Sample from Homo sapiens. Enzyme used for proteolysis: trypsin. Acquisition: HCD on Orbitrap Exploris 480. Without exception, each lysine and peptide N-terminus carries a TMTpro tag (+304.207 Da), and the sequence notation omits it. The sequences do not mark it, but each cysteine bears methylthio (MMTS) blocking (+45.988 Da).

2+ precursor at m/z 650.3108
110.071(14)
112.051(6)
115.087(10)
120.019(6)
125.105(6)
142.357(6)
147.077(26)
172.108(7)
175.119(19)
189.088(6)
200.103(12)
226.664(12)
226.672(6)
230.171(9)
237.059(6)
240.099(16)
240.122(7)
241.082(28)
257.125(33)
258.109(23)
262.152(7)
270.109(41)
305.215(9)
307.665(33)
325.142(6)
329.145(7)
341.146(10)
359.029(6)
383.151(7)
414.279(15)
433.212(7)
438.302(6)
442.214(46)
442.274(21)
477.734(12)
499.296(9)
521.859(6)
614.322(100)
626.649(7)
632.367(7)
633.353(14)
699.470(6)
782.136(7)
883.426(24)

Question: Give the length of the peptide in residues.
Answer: 10 residues in total.

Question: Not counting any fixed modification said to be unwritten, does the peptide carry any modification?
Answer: No modification to report.

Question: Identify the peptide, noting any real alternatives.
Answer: HGDPGDAAQQ (near certain)

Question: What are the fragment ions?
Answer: 147.077 -> y1 +Q | 442.274 -> b1 +H | 499.296 -> b2 +G | 614.322 -> b3 +D | 883.426 -> b6 +PGD | 442.214 -> b6^2 | 477.734 -> b7^2 +A | 257.125 -> y2-H2O | 258.109 -> y2-NH3 | 329.145 -> y3-NH3 | 433.212 -> b6-H2O^2 | 414.279 -> a1 | 172.108 -> AQ-CO internal | 200.103 -> AQ internal | 270.109 -> GDP internal | 341.146 -> PGDA internal | 110.071 -> H immonium | 305.215 -> tag ion

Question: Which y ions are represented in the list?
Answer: y1.

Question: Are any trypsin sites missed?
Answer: None present.

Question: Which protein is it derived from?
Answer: Programmed cell death protein 5 (PDCD5, O14737), residues 21 to 30.